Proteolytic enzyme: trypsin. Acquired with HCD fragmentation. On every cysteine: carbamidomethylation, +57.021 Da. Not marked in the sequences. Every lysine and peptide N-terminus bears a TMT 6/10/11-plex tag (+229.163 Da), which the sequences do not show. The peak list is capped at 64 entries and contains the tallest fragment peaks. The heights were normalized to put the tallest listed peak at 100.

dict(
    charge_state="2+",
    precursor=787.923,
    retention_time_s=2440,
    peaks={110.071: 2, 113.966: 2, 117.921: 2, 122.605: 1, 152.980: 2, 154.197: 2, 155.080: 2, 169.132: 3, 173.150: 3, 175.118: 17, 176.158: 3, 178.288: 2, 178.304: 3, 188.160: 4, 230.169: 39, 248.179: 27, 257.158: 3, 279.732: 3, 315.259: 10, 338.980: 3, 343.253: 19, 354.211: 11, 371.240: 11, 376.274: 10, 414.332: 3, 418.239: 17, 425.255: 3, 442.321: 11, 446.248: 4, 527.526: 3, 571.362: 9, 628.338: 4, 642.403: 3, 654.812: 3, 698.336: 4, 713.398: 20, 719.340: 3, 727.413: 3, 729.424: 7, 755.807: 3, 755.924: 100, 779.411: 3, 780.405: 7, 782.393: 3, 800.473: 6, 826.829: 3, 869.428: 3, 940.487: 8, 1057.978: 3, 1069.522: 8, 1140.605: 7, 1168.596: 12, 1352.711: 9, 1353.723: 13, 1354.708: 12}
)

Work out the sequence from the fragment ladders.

Charge 2+ and m/z 787.923 put the neutral mass of the precursor at 1573.831 Da.

y series (read from the C-terminus; start 19.018, water plus a proton):
y1 175.118: +156.100 = R
y3 371.240: +196.122 = a gap consistent with P + V
y5 628.338: +257.098 = a gap consistent with A + W, or C(+57.02) + P, or E + Q
Gap between the last y ion and the whole peptide (MH+): 946.50 = an unread stretch

b series, reading in from the N-terminus, initial value a proton (1.007):
b1 343.253: +342.246 = L/I with the terminal +229.16
b2 442.321: +99.068 = V
b3 571.362: +129.041 = E
b4 642.403: +71.041 = A
b5 729.424: +87.021 = S
b6 800.473: +71.049 = A

Given the precursor mass, the b ion at 800.473 and the y ion at 628.338 break bonds that are 147.04 apart: M(+15.99)

From these steps alone: LVEASAM(+15.99)(257.098 Da)(196.122 Da)R. Mass does not tell L from I, so L stands for either.

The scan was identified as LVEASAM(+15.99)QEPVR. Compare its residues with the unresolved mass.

The gap of 257.098 is QE, calculated 257.101.
The gap of 196.122 is PV, calculated 196.121.
Calculated mass 1573.834 Da; observed 1573.831 Da.

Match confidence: very high, 99%
Fragment annotation: 175.12 -> y1, 371.24 -> y3, 628.34 -> y5, 343.25 -> b1, 442.32 -> b2, 571.36 -> b3, 642.40 -> b4, 729.42 -> b5, 800.47 -> b6, 257.16 -> y2-NH3, 354.21 -> y3-NH3, 940.49 -> y9-CH4SO, 1069.52 -> y10-CH4SO, 1168.60 -> y11-CH4SO, 1140.61 -> b9-CH4SO, 315.26 -> a1, 414.33 -> a2, 755.92 -> p-CH4SO^2, 779.41 -> p-NH3^2, 230.17 -> intact tag